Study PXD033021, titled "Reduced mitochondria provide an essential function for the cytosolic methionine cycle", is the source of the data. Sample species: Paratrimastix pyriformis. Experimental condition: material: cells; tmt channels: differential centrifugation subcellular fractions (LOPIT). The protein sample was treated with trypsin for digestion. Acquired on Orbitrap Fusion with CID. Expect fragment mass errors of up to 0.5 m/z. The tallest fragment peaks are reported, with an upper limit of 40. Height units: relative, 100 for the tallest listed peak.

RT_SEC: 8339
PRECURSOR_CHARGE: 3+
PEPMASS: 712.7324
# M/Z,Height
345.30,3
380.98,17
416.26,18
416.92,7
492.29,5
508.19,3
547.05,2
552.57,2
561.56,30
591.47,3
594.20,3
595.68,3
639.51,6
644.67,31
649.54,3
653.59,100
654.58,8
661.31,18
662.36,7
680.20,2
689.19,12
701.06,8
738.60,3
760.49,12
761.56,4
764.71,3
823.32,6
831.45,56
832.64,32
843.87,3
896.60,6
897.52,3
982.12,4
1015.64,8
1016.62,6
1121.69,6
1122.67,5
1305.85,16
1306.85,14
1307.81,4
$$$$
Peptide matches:
1) [TMT6plex]-FVGQVAPSPQGTFVFGLR - firm, 99%
Molecular formula: C98[13C]4H155N24[15N]O25 | Calculated mass: 2135.1730 Da | Precursor mass error: +1.1 ppm | Organism: Paratrimastix pyriformis | Neutral mass: 2135.175 Da
Identified fragments: y12(2+) (653.59), y12-H2O(2+) (644.67), y10(2+) (561.56), b6(2+) (416.26), b4 (661.31), b5(2+) (380.98), y12 (1305.85), y12+i (1306.85), b5 (760.49), y13(2+) (689.19), b8 (1015.64), b4+i (662.36), b8+i (1016.62), y10 (1121.69), y10+i (1122.67), y4 (492.29), b5+i (761.56), y5 (591.47), y3 (345.30), b11(2+) (649.54)